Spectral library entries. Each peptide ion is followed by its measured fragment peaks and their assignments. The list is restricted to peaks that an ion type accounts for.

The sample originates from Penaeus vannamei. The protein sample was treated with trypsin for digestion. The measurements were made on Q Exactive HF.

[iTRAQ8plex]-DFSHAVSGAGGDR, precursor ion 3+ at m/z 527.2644
110.072 100 H immonium
112.087 8 R-NH3 immonium
158.093 9 y1-NH3
175.119 51 y1
387.199 18 b4-H2O++
396.203 47 b4++
420.238 27 b1
431.721 24 b5++
532.251 15 y6
567.307 12 b2
619.279 47 y7
626.342 6 a3
636.329 20 b3-H2O
654.339 39 b3
718.350 40 y8
789.386 27 y9
Reliability: 99%

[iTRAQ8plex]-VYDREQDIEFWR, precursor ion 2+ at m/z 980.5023
136.076 34 Y immonium
159.091 31 W immonium
175.119 100 y1
344.171 18 y2-NH3
376.287 16 a1
404.278 98 b1
508.267 48 y3
639.816 34 y9++
682.372 32 b3
726.864 19 b9++
750.394 84 y5
800.399 17 b10++
950.486 23 b5-NH3
971.491 19 precursor-H2O++
971.988 52 precursor-NH3++
1210.597 52 b7
Reliability: 99%

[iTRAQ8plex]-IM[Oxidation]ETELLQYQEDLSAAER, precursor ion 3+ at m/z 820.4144
101.071 34 Q immonium
102.055 25 E immonium
136.076 91 Y immonium
175.119 71 y1
242.149 23 internal-LQ
292.129 24 internal-QY
304.162 17 y2
375.198 16 y3
418.292 80 b1
446.235 19 y4
533.265 48 y5
565.331 20 b2
646.355 60 y6
694.369 23 b3
761.377 45 y7
777.403 22 b4-H2O
860.466 20 b5-CH4SO
890.421 68 y8
924.462 100 b5
973.546 18 b6-CH4SO
1001.452 21 y9-NH3
1018.477 43 y9
1037.547 78 b6
1150.621 26 b7
1181.545 47 y10
1278.682 19 b8
1309.605 18 y11
Reliability: 99%